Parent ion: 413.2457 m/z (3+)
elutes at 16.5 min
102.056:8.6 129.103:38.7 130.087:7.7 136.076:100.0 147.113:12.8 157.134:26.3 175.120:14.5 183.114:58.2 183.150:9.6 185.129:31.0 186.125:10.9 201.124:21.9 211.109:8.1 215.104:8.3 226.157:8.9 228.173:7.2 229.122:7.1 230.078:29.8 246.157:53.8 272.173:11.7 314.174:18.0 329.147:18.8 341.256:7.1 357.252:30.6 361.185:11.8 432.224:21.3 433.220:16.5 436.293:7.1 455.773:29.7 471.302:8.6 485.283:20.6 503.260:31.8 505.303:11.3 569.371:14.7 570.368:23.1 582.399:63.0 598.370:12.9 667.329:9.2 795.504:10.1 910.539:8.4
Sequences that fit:
#1 EVVDNVPKPIK [99%]
PTMs: none; Elemental formula: C56H96N14O17; Calculated monoisotopic mass: 1236.7078 Da; Precursor mass error: +6.0 ppm; Cleavages seen: 6 of 10; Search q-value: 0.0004; Stretches of unproven order: E1-V2, N5-V6, P7-K8, P9-I10
Matched peaks:
102.06	a_1
129.10	y_1-H2O
130.09	y_1-NH3
147.11	y_1
201.12	a_2
211.11	b_2-H2O
229.12	b_2
314.17	int. VVD
329.15	int. VDN
357.25	y_3
436.29	int. PKPI
455.77	y_8²⁺
505.30	y_9²⁺
582.40	y_5
795.50	y_7
910.54	y_8

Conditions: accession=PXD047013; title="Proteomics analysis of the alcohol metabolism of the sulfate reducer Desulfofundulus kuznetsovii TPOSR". Sampled organism(s): Desulfofundulus sp. TPOSR. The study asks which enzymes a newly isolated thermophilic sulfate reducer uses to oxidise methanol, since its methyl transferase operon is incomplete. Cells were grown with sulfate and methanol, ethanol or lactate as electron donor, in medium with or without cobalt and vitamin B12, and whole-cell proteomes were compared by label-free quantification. Sample details: strain: TPOSR (DSM 110707); genome: GCF_011393055.1; material: cells; treatment: lactate (20 mM) as electron donor; time: mid-exponential phase. The enzyme used for digestion was trypsin. Measured on Orbitrap Exploris 480 (HCD).